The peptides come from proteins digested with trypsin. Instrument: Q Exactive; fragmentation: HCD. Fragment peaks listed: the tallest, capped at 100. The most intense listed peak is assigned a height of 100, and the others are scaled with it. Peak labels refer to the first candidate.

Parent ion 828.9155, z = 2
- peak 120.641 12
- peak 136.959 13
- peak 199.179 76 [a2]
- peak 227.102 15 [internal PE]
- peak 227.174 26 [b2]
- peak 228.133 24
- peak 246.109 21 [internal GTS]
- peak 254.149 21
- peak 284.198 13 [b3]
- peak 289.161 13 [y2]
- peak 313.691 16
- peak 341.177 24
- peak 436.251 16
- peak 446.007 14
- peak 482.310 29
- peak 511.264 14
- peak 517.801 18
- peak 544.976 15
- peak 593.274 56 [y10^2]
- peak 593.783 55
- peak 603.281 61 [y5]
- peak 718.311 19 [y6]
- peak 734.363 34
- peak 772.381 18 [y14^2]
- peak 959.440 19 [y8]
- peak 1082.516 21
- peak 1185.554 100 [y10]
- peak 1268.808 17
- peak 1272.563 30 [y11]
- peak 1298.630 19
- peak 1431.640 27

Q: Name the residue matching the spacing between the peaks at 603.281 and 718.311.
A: The step is 115.030; aspartate (D) has residue mass 115.027 and matches it.

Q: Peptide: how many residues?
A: It has 15 residues.

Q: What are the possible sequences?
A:
1. ILGTSPEQIDNAENR [0.99]

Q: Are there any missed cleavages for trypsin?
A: Missed cleavages: none.

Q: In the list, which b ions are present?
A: b2 and b3.

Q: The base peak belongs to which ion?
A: At m/z 1185.554 the ion is y10, which denotes the last 10 residues (PEQIDNAENR), charge 1+.